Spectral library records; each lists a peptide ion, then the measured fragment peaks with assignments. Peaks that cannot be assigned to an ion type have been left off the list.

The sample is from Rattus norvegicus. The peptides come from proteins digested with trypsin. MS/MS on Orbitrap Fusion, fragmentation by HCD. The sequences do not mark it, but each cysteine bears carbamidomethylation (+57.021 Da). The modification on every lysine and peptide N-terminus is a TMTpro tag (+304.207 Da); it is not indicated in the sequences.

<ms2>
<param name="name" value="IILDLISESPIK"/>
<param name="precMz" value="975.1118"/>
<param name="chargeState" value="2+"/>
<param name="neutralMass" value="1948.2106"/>
<mass_to_charge>201.123 304.114 305.214 342.202 390.304 418.299 451.320 455.286 503.388 531.383 564.404 616.472 644.467 661.457 730.478 748.489 759.494 844.582 859.521 872.577 877.531 946.552 957.665 964.563 966.106 985.661 1054.683 1072.694 1077.647 1183.726 1190.732 1201.736 1270.756 1288.767 1305.757 1418.840 1531.926</mass_to_charge>
<rel_int>2 2 35 10 39 100 78 6 7 55 6 3 26 83 2 45 85 6 4 52 8 3 3 39 3 33 5 7 12 8 10 7 5 10 7 3 5</rel_int>
<ion>"internal IS" "internal SES" "cleaved tag" "internal ILD" "a1" "b1" "y1" "internal ILDL" "a2" "b2" "y2" "a3" "b3" "y3" "y4-H2O" "y4" "b4" "a5" "y5-H2O" "b5" "y5" "y6-H2O" "a6" "y6" "prec-H2O++" "b6" "b7-H2O" "b7" "y7" "b8-H2O" "y8" "b8" "b9-H2O" "b9" "y9" "y10" "y11"</ion>
</ms2>
Chance of being right: 99%